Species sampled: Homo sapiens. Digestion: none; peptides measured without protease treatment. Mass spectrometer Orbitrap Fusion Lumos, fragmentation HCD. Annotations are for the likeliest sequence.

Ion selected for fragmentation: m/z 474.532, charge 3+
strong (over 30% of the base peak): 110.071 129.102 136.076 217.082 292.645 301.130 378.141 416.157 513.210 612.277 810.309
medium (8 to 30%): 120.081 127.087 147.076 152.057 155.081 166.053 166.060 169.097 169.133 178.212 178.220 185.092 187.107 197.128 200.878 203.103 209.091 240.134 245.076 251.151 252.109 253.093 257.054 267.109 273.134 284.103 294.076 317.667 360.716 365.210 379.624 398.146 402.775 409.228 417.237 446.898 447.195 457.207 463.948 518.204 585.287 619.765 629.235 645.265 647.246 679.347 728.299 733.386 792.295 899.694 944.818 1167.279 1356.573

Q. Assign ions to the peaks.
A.
y_1 +M(+15.99) 166.05
y_4 +HNT 518.20
y_5 +E 647.25
y_6 +Y 810.31
b_2 +YH 301.13
b_3 +D 416.16
b_4 +P 513.21
b_5 +V 612.28
y_2-CH4SO 203.10
y_5-H2O 629.24
y_6-H2O 792.30
b_3-H2O 398.15
b_10-H2O^2 619.77
a_2 273.13
internal-PV-CO 169.13
internal-PV 197.13
internal-HN 252.11
internal-HD 253.09
internal-EH 267.11
imm. H 110.07
imm. Y 136.08

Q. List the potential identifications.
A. YHDPVYEHNTM(+15.99)
Assignment confidence: firm, 99%
Other candidates: none

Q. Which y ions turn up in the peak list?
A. y1, y4, y5 and y6.

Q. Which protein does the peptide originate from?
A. ETS translocation variant 1 (ETV1, P50549), residues 231 to 241.